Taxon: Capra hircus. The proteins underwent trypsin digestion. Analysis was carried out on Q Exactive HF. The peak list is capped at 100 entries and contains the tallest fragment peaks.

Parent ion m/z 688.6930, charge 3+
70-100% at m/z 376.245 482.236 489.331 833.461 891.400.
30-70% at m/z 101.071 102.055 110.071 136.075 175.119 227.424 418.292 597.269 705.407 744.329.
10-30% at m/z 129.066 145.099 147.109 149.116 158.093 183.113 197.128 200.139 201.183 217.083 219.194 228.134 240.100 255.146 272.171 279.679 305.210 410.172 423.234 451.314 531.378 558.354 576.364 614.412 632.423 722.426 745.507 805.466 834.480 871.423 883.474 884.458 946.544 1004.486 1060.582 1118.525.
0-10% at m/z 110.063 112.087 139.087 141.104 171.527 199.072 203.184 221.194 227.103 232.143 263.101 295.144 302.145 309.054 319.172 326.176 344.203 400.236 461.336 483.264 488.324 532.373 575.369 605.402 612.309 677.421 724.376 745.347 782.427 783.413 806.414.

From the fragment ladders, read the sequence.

Precursor: m/z 688.6930; charge: 3+; neutral mass: 2063.057 Da.

In the y series, reading runs from the C-terminus and begins at water plus a proton (19.018):
y1 175.119: +156.101 = R
y2 232.143: +57.024 = G
y3 319.172: +87.029 = S
y4 482.236: +163.064 = Y
y5 597.269: +115.033 = D
y6 744.329: +147.060 = F
y7 891.400: +147.071 = F
y8 1004.486: +113.086 = L/I
y9 1118.525: +114.039 = N
Remainder from the last y ion to MH+: 945.54 = an unread stretch

Reading from the N-terminal end, the b series starts at a proton (1.007):
b1 376.245: +375.238 = A with the terminal +304.21
b2 489.331: +113.086 = L/I
b3 576.364: +87.033 = S
b4 705.407: +129.043 = E
b5 833.461: +128.054 = Q
b6 946.544: +113.083 = L/I
b7 1060.582: +114.038 = N

The peptide that matches is (+304.21)-ALSEQINIFFDYSGR, with a calculated mass of 2063.063 Da. These steps cannot tell L from I.

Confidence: 0.99
Peak labels:
b5	833.461
b1	376.245
b2	489.331
y7	891.400
y4	482.236
b4	705.407
y6	744.329
immonium Y	136.075
y1	175.119
immonium Q	101.071
immonium E	102.055
y5	597.269
b3-H2O	558.354
y1-NH3	158.093
b3	576.364
b7	1060.582
int IN-CO	200.139
y9	1118.525
int FFD	410.172
cleaved tag	305.210
int IN	228.134
a5	805.466
y8	1004.486
int SE	217.083
b6	946.544
int SE-H2O	199.072
a2	461.336
int FD	263.101
y3-NH3	302.145
int FF	295.144
immonium R-NH3	112.087
y2	232.143
y3	319.172